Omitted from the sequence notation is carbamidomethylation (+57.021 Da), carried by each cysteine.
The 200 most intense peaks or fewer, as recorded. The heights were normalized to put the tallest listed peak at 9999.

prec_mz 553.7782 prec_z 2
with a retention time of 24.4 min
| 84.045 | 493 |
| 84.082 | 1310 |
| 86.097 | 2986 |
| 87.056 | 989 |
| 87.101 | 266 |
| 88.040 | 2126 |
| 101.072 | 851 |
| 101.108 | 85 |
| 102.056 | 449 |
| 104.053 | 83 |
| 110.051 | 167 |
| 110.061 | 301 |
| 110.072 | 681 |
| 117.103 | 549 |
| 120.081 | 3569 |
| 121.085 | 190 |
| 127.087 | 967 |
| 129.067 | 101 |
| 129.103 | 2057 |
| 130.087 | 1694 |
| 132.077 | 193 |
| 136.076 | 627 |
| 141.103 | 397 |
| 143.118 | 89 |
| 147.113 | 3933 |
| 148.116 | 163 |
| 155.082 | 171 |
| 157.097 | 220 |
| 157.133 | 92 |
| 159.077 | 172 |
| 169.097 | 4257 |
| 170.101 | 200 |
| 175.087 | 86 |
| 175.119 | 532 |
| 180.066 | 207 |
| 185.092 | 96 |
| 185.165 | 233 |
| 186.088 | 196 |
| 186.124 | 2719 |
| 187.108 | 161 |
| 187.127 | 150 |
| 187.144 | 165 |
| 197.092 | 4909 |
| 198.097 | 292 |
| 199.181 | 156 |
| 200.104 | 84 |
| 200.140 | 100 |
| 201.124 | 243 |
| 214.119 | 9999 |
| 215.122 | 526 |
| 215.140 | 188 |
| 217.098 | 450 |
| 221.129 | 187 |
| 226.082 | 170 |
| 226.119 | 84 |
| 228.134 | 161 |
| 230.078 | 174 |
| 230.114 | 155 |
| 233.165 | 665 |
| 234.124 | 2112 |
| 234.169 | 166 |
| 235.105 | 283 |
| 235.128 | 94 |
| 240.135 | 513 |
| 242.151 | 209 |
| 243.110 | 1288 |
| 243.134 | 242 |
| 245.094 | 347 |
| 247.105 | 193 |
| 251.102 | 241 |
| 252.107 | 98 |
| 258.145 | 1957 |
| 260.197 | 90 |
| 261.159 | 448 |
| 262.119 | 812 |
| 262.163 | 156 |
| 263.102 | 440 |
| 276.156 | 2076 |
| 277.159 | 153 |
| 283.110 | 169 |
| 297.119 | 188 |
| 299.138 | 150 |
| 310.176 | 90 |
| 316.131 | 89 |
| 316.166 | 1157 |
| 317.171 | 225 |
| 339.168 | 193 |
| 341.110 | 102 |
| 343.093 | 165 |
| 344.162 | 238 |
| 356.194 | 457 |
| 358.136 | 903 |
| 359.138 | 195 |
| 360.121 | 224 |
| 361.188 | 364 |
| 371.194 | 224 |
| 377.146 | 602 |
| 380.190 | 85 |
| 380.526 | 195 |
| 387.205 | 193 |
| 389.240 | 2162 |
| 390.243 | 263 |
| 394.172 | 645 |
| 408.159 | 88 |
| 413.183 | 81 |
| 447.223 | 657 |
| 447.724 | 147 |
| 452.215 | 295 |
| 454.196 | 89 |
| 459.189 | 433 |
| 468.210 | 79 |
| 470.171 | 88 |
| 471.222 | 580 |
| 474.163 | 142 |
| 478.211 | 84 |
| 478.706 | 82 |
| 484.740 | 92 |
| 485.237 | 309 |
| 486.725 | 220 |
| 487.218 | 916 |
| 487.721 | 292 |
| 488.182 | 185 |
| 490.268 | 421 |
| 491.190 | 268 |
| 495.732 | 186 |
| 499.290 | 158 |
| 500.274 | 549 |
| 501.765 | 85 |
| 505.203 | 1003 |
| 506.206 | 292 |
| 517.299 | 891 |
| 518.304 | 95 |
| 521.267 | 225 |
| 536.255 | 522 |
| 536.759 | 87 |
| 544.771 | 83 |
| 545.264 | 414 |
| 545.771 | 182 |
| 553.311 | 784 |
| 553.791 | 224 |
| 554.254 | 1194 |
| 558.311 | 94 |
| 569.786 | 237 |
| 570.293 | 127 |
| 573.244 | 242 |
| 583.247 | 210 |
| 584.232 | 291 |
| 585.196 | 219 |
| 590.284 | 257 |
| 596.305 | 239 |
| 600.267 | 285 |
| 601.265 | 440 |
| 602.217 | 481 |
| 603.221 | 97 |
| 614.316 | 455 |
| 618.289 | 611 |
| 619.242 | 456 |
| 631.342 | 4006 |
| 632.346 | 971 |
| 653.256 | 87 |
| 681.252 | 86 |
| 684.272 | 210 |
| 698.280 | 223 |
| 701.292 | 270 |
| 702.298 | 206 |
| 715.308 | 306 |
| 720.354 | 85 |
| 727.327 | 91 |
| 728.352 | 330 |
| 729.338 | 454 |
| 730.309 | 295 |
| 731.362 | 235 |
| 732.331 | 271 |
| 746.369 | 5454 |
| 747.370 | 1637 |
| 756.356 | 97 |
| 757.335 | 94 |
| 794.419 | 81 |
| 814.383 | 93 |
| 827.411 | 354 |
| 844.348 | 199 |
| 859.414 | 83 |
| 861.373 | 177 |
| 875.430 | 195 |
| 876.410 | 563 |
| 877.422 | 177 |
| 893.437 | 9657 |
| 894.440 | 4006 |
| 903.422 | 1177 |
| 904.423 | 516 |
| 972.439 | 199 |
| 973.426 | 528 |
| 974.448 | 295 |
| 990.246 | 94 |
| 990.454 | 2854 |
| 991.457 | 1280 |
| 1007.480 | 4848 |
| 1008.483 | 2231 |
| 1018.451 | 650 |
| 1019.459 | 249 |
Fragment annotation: y(1) +K (147.113), y(2) +E (276.156), y(3) +L (389.240), y(4) +Q (517.299), y(5) +N (631.342), y(6) +D (746.369), y(7) +F (893.437), y(7)²⁺ (447.223), y(8) +N (1007.480), b(2) +VN (214.119), b(3) +F (361.188), y(1)-H2O (129.103), y(1)-NH3 (130.087), y(2)-H2O (258.145), y(4)-H2O (499.290), y(4)-NH3 (500.274), y(5)-NH3 (614.316), y(6)-H2O (728.352), y(6)-NH3 (729.338), y(7)-H2O (875.430), y(7)-NH3 (876.410), y(8)-NH3 (990.454), y(8)-NH3²⁺ (495.732), b(2)-NH3 (197.092), b(3)-NH3 (344.162), b(4)-NH3 (459.189), b(6)-NH3 (701.292), a(2) (186.124), precursor-H2O²⁺ (544.771), precursor-NH3²⁺ (545.264), LE-CO internal (215.140), DN internal (230.078), NF-CO internal (234.124), FD-CO internal (235.105), QL internal (242.151), NQ internal (243.110), LE internal (243.134), NF internal (262.119), FD internal (263.102), NQL internal (356.194), DNQ internal (358.136), QLE internal (371.194), NFD internal (377.146), DNQL internal (471.222), NQLE internal (485.237), NFDN internal (491.190), FDNQ internal (505.203), imm E-H2O (84.045), imm K-NH3 (84.082), imm L/I (86.097), imm N (87.056), imm D (88.040), imm Q (101.072), imm K (101.108), imm E (102.056), imm F (120.081), imm L/I 13C (87.101), imm F 13C (121.085), y(1) 13C (148.116), a(2) 13C (187.127), b(2)-NH3 13C (198.097), b(2) 13C (215.122), NF-CO internal 13C (235.128), y(2) 13C (277.159), DNQ internal 13C (359.138), y(3) 13C (390.243), y(7)²⁺ 13C (447.724), FDNQ internal 13C (506.206), y(4) 13C (518.304), precursor-NH3²⁺ 13C (545.771), y(5) 13C (632.346), b(6)-NH3 13C (702.298), y(6) 13C (747.370), y(7)-NH3 13C (877.422), y(7) 13C (894.440), y(8)-NH3 13C (991.457), y(8) 13C (1008.483)
Likeliest peptide: VNFDNQLEK
Certainty: 0.99
Chemical formula: C48H75N13O17 | Matched intensity: 73% | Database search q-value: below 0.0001 | Source protein: DUF416 family protein (GPY51_23475, A0A6L9JQV2) | Organism: Photorhabdus laumondii | Residues whose order the peaks leave open: none

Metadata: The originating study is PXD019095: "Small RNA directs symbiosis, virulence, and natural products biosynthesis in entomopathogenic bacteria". The sample was sourced from Photorhabdus laumondii. Enzyme used for proteolysis: trypsin. Acquisition instrument: Q Exactive.